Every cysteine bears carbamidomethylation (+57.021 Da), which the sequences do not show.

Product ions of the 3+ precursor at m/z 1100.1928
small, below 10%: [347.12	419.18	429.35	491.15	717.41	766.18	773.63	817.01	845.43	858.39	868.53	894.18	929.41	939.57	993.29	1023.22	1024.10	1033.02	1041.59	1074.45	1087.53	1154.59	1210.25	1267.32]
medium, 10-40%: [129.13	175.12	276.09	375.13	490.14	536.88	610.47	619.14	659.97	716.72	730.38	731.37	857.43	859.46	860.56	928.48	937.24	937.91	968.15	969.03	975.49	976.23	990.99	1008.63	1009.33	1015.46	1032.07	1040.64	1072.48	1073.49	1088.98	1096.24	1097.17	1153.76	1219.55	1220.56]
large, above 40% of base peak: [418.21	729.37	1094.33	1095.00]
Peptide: CDVDEFNLDKQGGTSSLNVFGSAKPVDTAAR 99%
Modified residues: only the fixed ones | Chemical formula: C139H220N40O51S | Theoretical neutral mass: 3297.5572 Da | Matched intensity: 71% | Cleavages seen: 21 of 30 | From protein: Eukaryotic initiation factor 4B (eIF4B, Q7PLL3) | Organism: Drosophila melanogaster | Observed mass: 3297.557 Da | Order not fixed by the main ion series: C1-D2, D9-K10, G13-S15, L17-N18, P25-D27, T28-A30
Peak assignments: y1 (175.12); b2 (276.09); a3 (347.12); b3 (375.13); y4 (418.21); y4 13C (419.18); y8(2+) (429.35); b4 (490.14); y11(2+) (536.88); y12(2+) (610.47); b5 (619.14); y13(2+) (659.97); y7 (729.37); y7 13C (730.38); b6 (766.18); y15(2+) (773.63); y16(2+) (817.01); y25(3+) (845.43); y8 (857.43); y8 13C (858.39); b16-H2O(2+) (868.53); y26(3+) (894.18); y9 (928.48); y9 13C (929.41); y27(3+) (937.24); y19(2+) (939.57); y20(2+) (968.15); y28(3+) or b8-H2O (975.49); b18(2+) (990.99); b8 (993.29); y29(3+) (1008.63); y10 (1015.46); y21(2+) (1032.07); b19(2+) (1040.64); y11 (1072.48); y11 13C (1073.49); prec-H2O(3+) (1094.33); y23(2+) (1153.76); y24(2+) (1210.25); y12 (1219.55); y12 13C (1220.56); y25(2+) (1267.32)

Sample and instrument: The study covers Drosophila melanogaster and Homo sapiens. The study identifies INTS13 germline variants in families with an oral-facial-digital ciliopathy and tests how they affect Integrator complex assembly. These runs are affinity pull-downs from nuclear extracts of S2 cells expressing tagged wild-type INTS13, the two patient-derived INTS13 variants, or INTS15, compared with control pull-downs, to identify co-purifying Integrator subunits. Protein digestion was performed with trypsin. Analysis was carried out on Orbitrap Fusion. MS2 resolution: low (0.5 m/z tolerance).